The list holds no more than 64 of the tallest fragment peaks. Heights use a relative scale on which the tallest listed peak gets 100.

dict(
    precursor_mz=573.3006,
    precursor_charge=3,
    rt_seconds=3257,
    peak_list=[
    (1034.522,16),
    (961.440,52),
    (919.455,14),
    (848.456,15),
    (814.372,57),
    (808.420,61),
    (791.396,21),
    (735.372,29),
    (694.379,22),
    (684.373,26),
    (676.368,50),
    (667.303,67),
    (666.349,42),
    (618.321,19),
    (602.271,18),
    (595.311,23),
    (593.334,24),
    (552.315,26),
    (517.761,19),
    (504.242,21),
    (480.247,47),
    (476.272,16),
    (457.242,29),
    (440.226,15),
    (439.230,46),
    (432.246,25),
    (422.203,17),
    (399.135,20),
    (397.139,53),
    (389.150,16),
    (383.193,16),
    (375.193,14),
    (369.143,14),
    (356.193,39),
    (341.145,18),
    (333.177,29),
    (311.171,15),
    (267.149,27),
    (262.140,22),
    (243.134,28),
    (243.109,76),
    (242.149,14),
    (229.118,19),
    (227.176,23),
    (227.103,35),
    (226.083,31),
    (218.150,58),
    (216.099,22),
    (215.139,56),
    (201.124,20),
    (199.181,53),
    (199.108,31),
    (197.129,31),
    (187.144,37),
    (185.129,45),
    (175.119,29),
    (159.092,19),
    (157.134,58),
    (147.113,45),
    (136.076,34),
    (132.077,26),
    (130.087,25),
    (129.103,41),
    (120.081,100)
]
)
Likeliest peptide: NQLTINPENTIFDAK
Estimated confidence: 99%
Mods: none
Molecular formula: C75H120N20O26
Mass error: +6.8 ppm
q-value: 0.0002
Precursor neutral mass: 1716.880 Da
Order not fixed by the main ion series: N1-Q2, I5-N6, P7-E8
Ion assignments: imm. F = 120.08, b2 = 243.11, y7 = 808.42, y2 = 218.15, int LT = 215.14, y6-H2O = 676.37, y4 = 480.25, b4-H2O = 439.23, y1 = 147.11, b6-H2O = 666.35, y1-H2O = 129.10, b3 = 356.19, int LT-CO = 187.14, int PE = 227.10, int PE-CO = 199.11, int LT-H2O = 197.13, b2-NH3 = 226.08, b4 = 457.24, y3 = 333.18, b6 = 684.37, b5-H2O = 552.32, y1-NH3 = 130.09, y5 = 593.33, y6 = 694.38, int NT = 216.10, y7-NH3 = 791.40, y2-NH3 = 201.12, y9^2 = 517.76, int NPE = 341.15, y9 = 1034.52, y8-H2O = 919.46, int QL = 242.15
Probable co-eluting peptide: ALFFYEAER (2+), giving y1 = 175.12, b2 = 185.13, y4 = 504.24, y5 = 667.30, y6 = 814.37, y7 = 961.44

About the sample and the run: Cleaved with trypsin. The spectra were recorded with HCD fragmentation.